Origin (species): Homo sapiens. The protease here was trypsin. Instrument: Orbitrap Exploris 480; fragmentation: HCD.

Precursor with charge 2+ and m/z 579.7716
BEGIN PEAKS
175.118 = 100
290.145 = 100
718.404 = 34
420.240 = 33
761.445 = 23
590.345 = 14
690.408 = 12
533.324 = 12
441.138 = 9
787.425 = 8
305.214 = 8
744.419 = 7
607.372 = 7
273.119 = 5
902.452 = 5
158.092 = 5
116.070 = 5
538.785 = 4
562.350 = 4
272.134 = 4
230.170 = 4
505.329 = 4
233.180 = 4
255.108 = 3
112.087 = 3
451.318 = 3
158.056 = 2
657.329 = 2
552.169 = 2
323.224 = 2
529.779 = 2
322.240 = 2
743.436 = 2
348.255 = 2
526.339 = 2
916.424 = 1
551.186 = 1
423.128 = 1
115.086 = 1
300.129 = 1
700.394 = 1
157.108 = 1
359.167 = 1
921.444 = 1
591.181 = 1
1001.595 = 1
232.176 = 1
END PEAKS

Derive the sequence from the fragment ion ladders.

The precursor is at m/z 579.7716, its charge is 2+, and its neutral mass is 1157.529 Da.

The y ladder begins at 19.018 (water plus a proton) and is read from the C-terminus:
y1 175.118: +156.100 = R
y2 290.145: +115.027 = D
y3 441.138: +150.993 = C(+47.98)
Difference between MH+ and the last y ion: 717.40 = residues not identified by this step

Series: b; read from: N-terminus; start: a proton (1.007):
b1 420.240: +419.233 = D with the terminal +304.21
b2 533.324: +113.084 = L/I
b3 590.345: +57.021 = G
b4 718.404: +128.059 = Q
MH+ minus water minus the last b ion: 422.12 = residues not identified by this step

Matched to [TMTpro]-DLGQC[Trioxidation]DR, 1157.531 Da calc. Telling L from I takes more than these masses.

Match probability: 0.90
Identified fragments:
112.087  immonium R-NH3
157.108  y1-H2O
158.092  y1-NH3
175.118  y1
272.134  y2-H2O
273.119  y2-NH3
290.145  y2
305.214  intact tag
420.240  b1
423.128  y3-H2O
441.138  y3
505.329  a2
533.324  b2
551.186  y4-H2O
552.169  y4-NH3
562.350  a3
590.345  b3
690.408  a4
700.394  b4-H2O
718.404  b4